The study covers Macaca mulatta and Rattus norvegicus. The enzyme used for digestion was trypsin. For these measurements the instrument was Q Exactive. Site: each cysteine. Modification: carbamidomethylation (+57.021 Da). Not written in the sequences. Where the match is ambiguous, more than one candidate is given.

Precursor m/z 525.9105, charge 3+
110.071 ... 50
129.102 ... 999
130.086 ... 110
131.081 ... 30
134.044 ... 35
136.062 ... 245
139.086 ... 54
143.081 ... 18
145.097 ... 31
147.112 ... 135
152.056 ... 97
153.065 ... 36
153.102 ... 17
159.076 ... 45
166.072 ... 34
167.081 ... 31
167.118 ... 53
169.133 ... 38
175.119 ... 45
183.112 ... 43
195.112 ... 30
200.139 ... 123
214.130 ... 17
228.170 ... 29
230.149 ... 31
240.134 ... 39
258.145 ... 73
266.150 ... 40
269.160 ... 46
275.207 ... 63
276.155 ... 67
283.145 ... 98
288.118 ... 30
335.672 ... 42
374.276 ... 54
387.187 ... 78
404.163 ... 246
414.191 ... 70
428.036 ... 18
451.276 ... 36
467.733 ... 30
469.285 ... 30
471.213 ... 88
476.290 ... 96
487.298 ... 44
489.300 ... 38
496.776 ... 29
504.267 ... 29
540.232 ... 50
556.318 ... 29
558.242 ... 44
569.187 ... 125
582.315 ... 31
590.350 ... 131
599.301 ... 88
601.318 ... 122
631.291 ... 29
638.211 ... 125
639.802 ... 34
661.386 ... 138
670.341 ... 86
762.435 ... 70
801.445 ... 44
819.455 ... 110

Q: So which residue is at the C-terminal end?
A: That is lysine (K).

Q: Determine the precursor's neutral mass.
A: That works out to 1574.710 Da: (m/z − 1.00728) × 3.

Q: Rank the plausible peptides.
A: RGS[Phospho]MGSTGTATDVKK
Assignment confidence: almost certain, 99%
Lower-ranked matches: none in contention

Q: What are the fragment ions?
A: [(129.102, "y1-H2O"), (661.386, "y6"), (147.112, "y1"), (590.350, "y5"), (638.211, "b6-H2O"), (569.187, "b5"), (130.086, "y1-NH3"), (819.455, "y8"), (471.213, "b5-H3PO4"), (387.187, "int ATDV"), (414.191, "b4-H3PO4"), (762.435, "y7"), (275.207, "y2"), (374.276, "y3"), (801.445, "y8-H2O"), (558.242, "b6-H3PO4"), (489.300, "y4"), (288.118, "int ATD"), (504.267, "y10^2"), (214.130, "b2")]